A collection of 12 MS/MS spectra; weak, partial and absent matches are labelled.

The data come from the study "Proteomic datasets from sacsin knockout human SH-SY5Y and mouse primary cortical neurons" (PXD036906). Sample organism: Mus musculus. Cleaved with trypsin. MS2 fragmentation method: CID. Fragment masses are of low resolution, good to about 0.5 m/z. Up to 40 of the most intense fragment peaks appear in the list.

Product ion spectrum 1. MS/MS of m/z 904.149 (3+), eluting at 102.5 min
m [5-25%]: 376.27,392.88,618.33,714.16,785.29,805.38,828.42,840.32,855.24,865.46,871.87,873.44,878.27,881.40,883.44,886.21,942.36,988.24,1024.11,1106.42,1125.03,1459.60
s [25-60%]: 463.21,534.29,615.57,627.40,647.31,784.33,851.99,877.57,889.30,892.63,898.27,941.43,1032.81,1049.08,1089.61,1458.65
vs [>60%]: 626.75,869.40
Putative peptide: (+229.16)-NGVDVNIC(+57.02)NQN(+0.98)GLNALHLASK(+229.16) (85%)
Formula: C109[13C]8H194N32[15N]2O37S; Calculated mass: 2709.4274 Da; Share of listed intensity explained: 50%; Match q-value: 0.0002; Protein: Ankyrin-3 (Ank3, G5E8K5); Protein's organism: Mus musculus; Order not fixed by the main ion series: N1-V3, D4-V5, N9-N11, G12-N14, A15-L16
Labelled peaks: y10^2 626.75, y3 534.29, prec-H2O^3 898.27, y4 647.31, b17^2 1032.81, y5 784.33, b11 1458.65, y2 463.21, b7 941.43, b11+i 1459.60, b7+i 942.36, b14^2 871.87, b6 828.42, b19^2 1125.03, y5+i 785.29, y1 376.27, y10-NH3^2 or y10-H2O^2 618.33, y5^2 392.88, b5 714.16, y13^2 805.38, y18^2 1106.42

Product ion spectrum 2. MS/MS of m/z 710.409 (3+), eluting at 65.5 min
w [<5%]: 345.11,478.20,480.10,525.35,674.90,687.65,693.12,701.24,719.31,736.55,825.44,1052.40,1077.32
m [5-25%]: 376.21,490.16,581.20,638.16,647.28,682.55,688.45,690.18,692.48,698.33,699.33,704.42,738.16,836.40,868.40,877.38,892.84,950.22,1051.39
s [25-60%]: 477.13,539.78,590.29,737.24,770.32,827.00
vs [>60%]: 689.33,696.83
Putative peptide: (+229.16)-N(+0.98)GVHVNQVTNVFITK(+229.16) (85%); alternatively (+229.16)-NGVHVN(+0.98)QVTNVFITK(+229.16) (10%)
Too few site-determining ions to place the modification firmly.
Formula: C90[13C]8H159N23[15N]2O27; Calculated mass: 2128.2046 Da; Share of listed intensity explained: 73%; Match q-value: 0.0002; Protein: Ectonucleotide pyrophosphatase/phosphodiesterase family member 5 (Enpp5, Q9EQG7); Protein's organism: Mus musculus; Order not fixed by the main ion series: G2-H4, V5-Q7, V11-F12
Labelled peaks (first sequence): y10^2 or b11^2 696.83, y4 or b5 737.24, b12^2 770.32, b13^2 827.00, y3 or b9^2 590.29, y2 477.13, b8^2 539.78, b10^2 647.28, b14^2 877.38, prec-H2O^3 704.42, b7^2 490.16, y1 376.21, y7 1051.39, b9-H2O^2 581.20, b4 638.16, b14-H2O^2 868.40, y14^2 892.84, y5 836.40, y6 950.22, b1 345.11, y7+i 1052.40, y2+i 478.20

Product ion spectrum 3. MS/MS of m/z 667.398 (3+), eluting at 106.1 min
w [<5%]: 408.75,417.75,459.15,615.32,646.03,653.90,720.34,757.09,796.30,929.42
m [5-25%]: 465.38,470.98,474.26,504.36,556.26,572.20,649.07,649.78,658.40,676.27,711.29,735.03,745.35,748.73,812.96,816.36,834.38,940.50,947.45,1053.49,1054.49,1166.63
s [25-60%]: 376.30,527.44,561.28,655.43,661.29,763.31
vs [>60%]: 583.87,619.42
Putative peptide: (+229.16)-NVIVN(+0.98)GLILASDGQK(+229.16) (95%)
Formula: C83[13C]8H156N20[15N]2O27; Calculated mass: 1999.1719 Da; Share of listed intensity explained: 88%; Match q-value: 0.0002; Protein: Isoleucine--tRNA ligase, cytoplasmic (Iars1, Q8BU30); Protein's organism: Mus musculus; Order not fixed by the main ion series: N1-I3, N5-L7
Labelled peaks: b10^2 619.42, b9^2 583.87, b8^2 527.44, y1 376.30, b4 655.43, prec-H2O^3 661.29, y5 763.31, y3 561.28, b8 1053.49, y6 834.38, y4 676.27, b7 940.50, y7^2 474.26, y2 504.36, y4-H2O 658.40, y7 947.45, b14^2 812.96, b9 1166.63, b7^2 470.98, y5-H2O 745.35, b8+i 1054.49, b3 556.26, b12-H2O^2 711.29, y7-H2O^2 465.38, y6-H2O 816.36, b12^2 720.34, y6^2 417.75, y7-H2O 929.42, b11-H2O^2 653.90

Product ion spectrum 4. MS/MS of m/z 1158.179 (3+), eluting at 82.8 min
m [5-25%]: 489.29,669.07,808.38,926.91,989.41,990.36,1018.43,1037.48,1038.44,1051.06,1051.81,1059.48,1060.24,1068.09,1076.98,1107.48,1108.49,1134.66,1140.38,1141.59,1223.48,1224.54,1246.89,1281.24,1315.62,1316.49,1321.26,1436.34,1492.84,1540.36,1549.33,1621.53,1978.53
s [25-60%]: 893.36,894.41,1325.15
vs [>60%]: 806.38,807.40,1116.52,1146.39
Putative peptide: (+229.16)-GEADDEDDDEDGQDNQGTLADGSSPGYLK(+229.16) as its M+1 isotope (85%)
Formula: C135[13C]8H217N35[15N]2O63; Calculated mass: 3470.5123 Da; Share of listed intensity explained: 40%; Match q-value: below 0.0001; Protein: Protein polybromo-1 (Pbrm1, Q8BSQ9); Protein's organism: Mus musculus; Order not fixed by the main ion series: G1-E10, D11-Q13, D14-Q16, G17-T18, A20-D21, G22-S23, P25-Y27, L28-K29
Labelled peaks: y5 806.38, y5+i 807.40, y6 893.36, y8 1037.48, y19^2 1076.98, y10 1223.48, y8+i 1038.44, y2 489.29, b23-H2O^2 1281.24, y16^2 926.91, b18-H2O^2 1059.48, b22^2 or y22-H2O^2 1246.89, b16^2 989.41, y11^2 669.07

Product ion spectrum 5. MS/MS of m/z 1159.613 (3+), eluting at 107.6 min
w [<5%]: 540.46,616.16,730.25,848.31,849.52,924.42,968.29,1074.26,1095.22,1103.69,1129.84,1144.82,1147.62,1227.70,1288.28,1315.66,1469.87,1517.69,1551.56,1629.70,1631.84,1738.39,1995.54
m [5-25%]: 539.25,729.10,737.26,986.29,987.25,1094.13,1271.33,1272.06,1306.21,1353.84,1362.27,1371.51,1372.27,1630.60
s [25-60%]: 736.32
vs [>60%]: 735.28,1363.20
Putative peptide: (+229.16)-SSVLLGSISGGTDIISC(+57.02)FMGQNSSIPVYK(+229.16) as its M+1 isotope (90%)
Formula: C147[13C]8H253N35[15N]2O48S2; Calculated mass: 3474.8144 Da; Share of listed intensity explained: 50%; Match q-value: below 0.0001; Protein: Acetoacetyl-CoA synthetase (Aacs, Q9D2R0); Protein's organism: Mus musculus; Order not fixed by the main ion series: S1-L4, G6-I8, S9-G11, T12-I15, S16-N22, P26-V27, Y28-K29
Labelled peaks: y4 735.28, y4+i 736.32, b25-H2O^2 1362.27, b25^2 1371.51, b23^2 1271.33, y2 539.25, b8 986.29, b5 729.10, b15 1629.70, y5 848.31, b8-H2O 968.29, y18^2 1144.82, b4 616.16, b22^2 1227.70

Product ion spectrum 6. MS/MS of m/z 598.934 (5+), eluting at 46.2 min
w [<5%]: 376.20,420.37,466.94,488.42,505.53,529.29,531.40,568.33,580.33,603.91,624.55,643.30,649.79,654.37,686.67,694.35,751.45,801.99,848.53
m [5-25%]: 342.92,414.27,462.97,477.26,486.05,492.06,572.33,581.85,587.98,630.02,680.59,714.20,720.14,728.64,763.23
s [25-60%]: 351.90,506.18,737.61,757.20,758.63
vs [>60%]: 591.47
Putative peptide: (+229.16)-K(+229.16)ETSAPSVQEPTLTETEPQTK(+229.16) as its M+2 isotope (99%)
Formula: C121[13C]12H221N28[15N]3O45; Calculated mass: 2987.6271 Da; Share of listed intensity explained: 30%; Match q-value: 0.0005; Protein: Microtubule-associated protein 2 (Map2, P20357); Protein's organism: Mus musculus; Order not fixed by the main ion series: K1-V8, P11-L13, T14-E17, P18-Q19
Labelled peaks: y4^2 351.90, b10^2 758.63, y11^2 737.61, b8^2 630.02, y8^2 581.85, y11-H2O^2 728.64, y2 477.26, y1 376.20, y12^2 801.99

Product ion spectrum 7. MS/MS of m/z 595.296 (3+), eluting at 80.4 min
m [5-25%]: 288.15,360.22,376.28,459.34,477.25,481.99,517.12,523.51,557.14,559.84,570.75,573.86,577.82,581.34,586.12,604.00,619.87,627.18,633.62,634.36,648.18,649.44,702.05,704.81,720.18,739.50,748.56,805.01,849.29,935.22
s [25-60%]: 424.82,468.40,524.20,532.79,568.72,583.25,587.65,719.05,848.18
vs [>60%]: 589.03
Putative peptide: (+229.16)-TLFGAESEDSNDLR as its M+1 isotope (99%)
Formula: C72[13C]4H120N19[15N]O29; Calculated mass: 1781.8635 Da; Share of listed intensity explained: 67%; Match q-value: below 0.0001; Protein: Armadillo repeat containing, X-linked 4 (Armcx4, E9PWM3); Protein's organism: Mus musculus; Order not fixed by the main ion series: T1-G4, A5-E8, N11-D12
Labelled peaks: prec-H2O^3 589.03, y6 719.05, y10^2 568.72, b7^2 or y8^2 468.40, y7^2 or b6^2 424.82, y11-H2O^2 587.65, b8^2 or y9^2 532.79, b6 or y7 848.18, b13^2 805.01, y6+i 720.18, b8-H2O^2 or y9-H2O^2 523.51, b10^2 633.62, y4 517.12, y6^2 or b5^2 360.22, y5 604.00, b12^2 748.56, y5-H2O 586.12, b7 or y8 935.22, b4 648.18, y2 288.15, y6-NH3 702.05

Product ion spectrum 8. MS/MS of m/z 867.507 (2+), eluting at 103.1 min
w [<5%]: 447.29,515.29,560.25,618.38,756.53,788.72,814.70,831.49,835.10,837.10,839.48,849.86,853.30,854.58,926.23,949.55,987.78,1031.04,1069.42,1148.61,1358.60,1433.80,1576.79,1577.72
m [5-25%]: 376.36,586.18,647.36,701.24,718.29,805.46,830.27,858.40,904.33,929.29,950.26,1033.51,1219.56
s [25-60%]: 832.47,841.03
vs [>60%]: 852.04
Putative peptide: (+229.16)-ATLADEVSASLAK(+229.16) (99%)
Formula: C70[13C]8H134N16[15N]2O25; Calculated mass: 1732.9977 Da; Share of listed intensity explained: 38%; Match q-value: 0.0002; Protein: Microtubule-associated protein tau (Mapt, P10637); Protein's organism: Mus musculus; Order not fixed by the main ion series: T2-L3
Labelled peaks: prec-H2O^2 858.40, y8 1033.51, b5 701.24, y6 805.46, b7 929.29, b6 830.27, y10 1219.56, y7 904.33, y1 376.36, y4 647.36, b4 586.18, y5 718.29, y9 1148.61, y2 447.29, y12 1433.80, y3 560.25, b3 515.29, b12 1358.60, b9-H2O 1069.42

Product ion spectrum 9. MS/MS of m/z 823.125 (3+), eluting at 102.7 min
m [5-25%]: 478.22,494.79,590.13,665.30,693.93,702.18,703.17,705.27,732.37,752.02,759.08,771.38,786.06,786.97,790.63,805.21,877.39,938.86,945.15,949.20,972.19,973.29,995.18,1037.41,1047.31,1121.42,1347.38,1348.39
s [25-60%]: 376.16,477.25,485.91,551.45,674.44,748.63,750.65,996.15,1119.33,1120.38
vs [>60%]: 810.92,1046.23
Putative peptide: (+229.16)-FLLVGQTMPTSLDEDLTK(+229.16) as its M+1 isotope (99%)
Formula: C105[13C]8H186N22[15N]2O34S; Calculated mass: 2465.3493 Da; Share of listed intensity explained: 47%; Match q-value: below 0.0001; Protein: Ubiquitin carboxyl-terminal hydrolase 24 (Usp24, B1AY13); Protein's organism: Mus musculus; Order not fixed by the main ion series: F1-V4, G5-Q6, P9-L12, D13-E14
Labelled peaks: b17^2 1046.23, y2 477.25, y1 376.16, y10^2 674.44, b8 1119.33, y6 949.20, b7^2 494.79, y10 1347.38, b16^2 995.18, b15^2 938.86, b12^2 or b5 759.08, y10+i 1348.39, b4 702.18, y10-H2O^2 665.30, y2+i 478.22, y3 590.13, y4 705.27, y12^2 790.63

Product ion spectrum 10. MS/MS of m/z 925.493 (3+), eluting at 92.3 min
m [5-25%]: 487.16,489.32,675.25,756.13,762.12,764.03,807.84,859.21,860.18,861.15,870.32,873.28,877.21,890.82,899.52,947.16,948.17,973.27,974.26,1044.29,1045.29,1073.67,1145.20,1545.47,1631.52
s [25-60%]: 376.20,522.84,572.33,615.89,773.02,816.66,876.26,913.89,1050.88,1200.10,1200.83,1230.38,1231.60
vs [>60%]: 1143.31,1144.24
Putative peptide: (+229.16)-EN(+0.98)C(+57.02)LILAVSPANSDLANSDALK(+229.16) (90%)
Formula: C113[13C]8H202N28[15N]2O41S; Calculated mass: 2773.4574 Da; Share of listed intensity explained: 60%; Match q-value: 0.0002; Protein: Dynamin-1 (Dnm1, P39053); Protein's organism: Mus musculus; Order not fixed by the main ion series: E1-I5, P10-L15, D19-A20
Labelled peaks: b8 or b20^2 1143.31, y13^2 773.02, y14^2 816.66, y1 376.20, b7^2 522.84, y6 876.26, b9 1230.38, b3-H2O or b9^2 615.89, b21^2 1200.10, b18^2 1050.88, b5 860.18, b6 973.27, y2 489.32, b6^2 487.16, y5 762.12, y6+i 877.21, b6+i 974.26, y14 1631.52, b7 1044.29, y14-NH3^2 or y14-H2O^2 807.84, y4 675.25, y7 947.16, y6-NH3 859.21

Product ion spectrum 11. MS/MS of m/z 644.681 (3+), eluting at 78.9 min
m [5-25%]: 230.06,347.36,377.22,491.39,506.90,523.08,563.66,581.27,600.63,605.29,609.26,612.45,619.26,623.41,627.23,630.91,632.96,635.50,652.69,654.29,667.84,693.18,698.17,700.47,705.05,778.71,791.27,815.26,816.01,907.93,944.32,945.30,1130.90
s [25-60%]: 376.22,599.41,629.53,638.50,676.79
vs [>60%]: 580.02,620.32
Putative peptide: (+229.16)-SLNYW(+31.99)SNLLGM(+15.99)K(+229.16) (35%)
Labelled peaks: b8^2 620.32, y3 580.02, b9^2 676.79, prec-H2O^3 638.50, y1 376.22, y4 693.18, b10^2 705.05, y2 523.08, b11^2 778.71, y4^2 347.36, b7^2 563.66, b9-H2O^2 667.84, b6^2 506.90

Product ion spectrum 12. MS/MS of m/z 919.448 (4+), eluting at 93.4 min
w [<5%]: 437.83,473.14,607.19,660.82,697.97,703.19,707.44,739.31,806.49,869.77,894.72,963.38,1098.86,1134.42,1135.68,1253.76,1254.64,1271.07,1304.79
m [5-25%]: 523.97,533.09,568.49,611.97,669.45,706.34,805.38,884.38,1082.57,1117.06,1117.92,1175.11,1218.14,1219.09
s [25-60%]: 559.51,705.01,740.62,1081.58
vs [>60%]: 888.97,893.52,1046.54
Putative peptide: (+229.16)-YTIVVSATASDAAPLQYLAPYSGC(+57.02)SM(+57.02)GEYFR (30%)
Labelled peaks: b8-H2O 1046.54, b13^2 740.62, b12^2 705.01, y21-H2O^2 1218.14, b10^2 611.97, b9^2 568.49, b5 805.38, b8^2 533.09, b4 706.34, b5+i 806.49, b9 1135.68, b3 607.19, b7 963.38